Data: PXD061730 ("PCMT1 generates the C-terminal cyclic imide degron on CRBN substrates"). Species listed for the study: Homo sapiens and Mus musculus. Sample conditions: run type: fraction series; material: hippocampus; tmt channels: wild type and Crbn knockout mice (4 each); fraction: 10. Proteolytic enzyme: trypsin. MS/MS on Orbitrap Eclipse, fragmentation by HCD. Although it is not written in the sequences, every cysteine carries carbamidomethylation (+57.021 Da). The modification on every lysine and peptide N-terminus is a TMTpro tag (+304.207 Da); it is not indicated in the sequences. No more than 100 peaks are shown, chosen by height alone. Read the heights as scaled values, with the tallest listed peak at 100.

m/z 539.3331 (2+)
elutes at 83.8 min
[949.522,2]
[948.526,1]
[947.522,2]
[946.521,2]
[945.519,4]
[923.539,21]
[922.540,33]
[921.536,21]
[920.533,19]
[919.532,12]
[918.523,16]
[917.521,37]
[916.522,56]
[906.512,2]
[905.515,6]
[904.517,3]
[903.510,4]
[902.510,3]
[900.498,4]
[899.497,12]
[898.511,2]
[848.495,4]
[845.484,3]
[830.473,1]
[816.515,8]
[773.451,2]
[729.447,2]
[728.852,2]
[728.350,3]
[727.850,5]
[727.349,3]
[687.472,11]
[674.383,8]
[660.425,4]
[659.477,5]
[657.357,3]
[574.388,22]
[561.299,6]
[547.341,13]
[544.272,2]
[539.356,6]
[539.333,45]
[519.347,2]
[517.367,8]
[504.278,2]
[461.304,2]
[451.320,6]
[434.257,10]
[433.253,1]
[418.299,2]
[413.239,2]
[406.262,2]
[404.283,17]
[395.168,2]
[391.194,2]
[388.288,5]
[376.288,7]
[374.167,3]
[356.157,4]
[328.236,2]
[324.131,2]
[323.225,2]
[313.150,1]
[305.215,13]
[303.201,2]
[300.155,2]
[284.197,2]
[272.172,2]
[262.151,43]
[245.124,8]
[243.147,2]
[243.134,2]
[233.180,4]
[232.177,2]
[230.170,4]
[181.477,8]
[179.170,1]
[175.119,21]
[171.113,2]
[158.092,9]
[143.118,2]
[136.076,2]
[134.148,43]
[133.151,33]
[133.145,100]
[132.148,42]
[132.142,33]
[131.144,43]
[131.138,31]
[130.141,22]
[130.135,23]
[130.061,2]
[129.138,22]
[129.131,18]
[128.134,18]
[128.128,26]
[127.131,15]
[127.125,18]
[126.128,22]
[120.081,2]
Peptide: VLGIESR
Probability correct: 99%
Alternatives: none
Theoretical neutral mass: 1076.6514 Da; Bond coverage: 6 of 6; Order not fixed by the main ion series: none
What each peak is: 126.128 -> reporter ion, 127.125 -> reporter ion, 127.131 -> reporter ion, 128.128 -> reporter ion, 128.134 -> reporter ion, 129.131 -> reporter ion, 129.138 -> reporter ion, 130.135 -> reporter ion, 130.141 -> reporter ion, 131.138 -> reporter ion, 131.144 -> reporter ion, 132.142 -> reporter ion, 132.148 -> reporter ion, 133.145 -> reporter ion, 133.151 -> reporter ion, 134.148 -> reporter ion, 158.092 -> y1-NH3, 175.119 -> y1, 245.124 -> y2-NH3, 262.151 -> y2, 284.197 -> int(LGI), 300.155 -> int(GIE), 305.215 -> tag ion, 374.167 -> y3-NH3, 376.288 -> a1, 391.194 -> y3, 404.283 -> b1, 413.239 -> int(LGIE), 504.278 -> y4, 517.367 -> b2, 539.333 -> precursor^2+, 544.272 -> y5-NH3, 561.299 -> y5, 574.388 -> b3, 657.357 -> y6-NH3, 659.477 -> a4, 674.383 -> y6, 687.472 -> b4, 816.515 -> b5